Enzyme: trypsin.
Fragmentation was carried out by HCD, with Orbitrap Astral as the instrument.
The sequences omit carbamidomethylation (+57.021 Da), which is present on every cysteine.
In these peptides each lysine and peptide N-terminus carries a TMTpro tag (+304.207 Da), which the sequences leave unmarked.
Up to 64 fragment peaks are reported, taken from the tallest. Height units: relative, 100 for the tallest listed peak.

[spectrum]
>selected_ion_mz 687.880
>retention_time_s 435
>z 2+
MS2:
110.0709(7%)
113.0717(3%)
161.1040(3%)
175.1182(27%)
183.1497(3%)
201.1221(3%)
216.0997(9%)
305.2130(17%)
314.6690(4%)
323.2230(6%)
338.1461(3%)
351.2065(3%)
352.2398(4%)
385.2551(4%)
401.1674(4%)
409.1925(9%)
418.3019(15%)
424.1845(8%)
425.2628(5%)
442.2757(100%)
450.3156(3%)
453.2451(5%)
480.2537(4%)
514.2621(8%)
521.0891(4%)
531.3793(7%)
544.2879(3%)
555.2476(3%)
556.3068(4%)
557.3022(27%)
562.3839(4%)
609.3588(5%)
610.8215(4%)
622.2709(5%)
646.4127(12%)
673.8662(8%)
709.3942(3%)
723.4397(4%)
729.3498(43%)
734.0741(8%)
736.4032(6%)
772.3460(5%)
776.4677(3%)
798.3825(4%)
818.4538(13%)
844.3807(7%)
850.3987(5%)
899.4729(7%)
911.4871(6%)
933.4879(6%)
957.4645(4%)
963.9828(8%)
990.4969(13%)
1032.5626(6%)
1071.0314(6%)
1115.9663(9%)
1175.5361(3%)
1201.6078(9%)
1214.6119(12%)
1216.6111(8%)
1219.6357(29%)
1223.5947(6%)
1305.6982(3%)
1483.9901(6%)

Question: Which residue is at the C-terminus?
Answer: R = arginine.

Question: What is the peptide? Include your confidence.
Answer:
1. LLDGDDGPLR (high)

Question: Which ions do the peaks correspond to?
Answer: 175.1182 y1+, 305.2130 cleaved tag, 385.2551 y3+, 401.1674 internal LDGD, 418.3019 b1+, 442.2757 y4+, 531.3793 b2+, 557.3022 y5+, 646.4127 b3+, 729.3498 y7+, 818.4538 b5+, 844.3807 y8+, 933.4879 b6+, 957.4645 y9+, 990.4969 b7+

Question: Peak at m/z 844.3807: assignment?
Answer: m/z 844.3807 corresponds to y8+, i.e. the last 8 residues (DGDDGPLR), charge 1+.

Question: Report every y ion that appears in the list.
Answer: y1, y3, y4, y5, y7, y8 and y9.

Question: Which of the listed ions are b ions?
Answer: b1, b2, b3, b5, b6 and b7.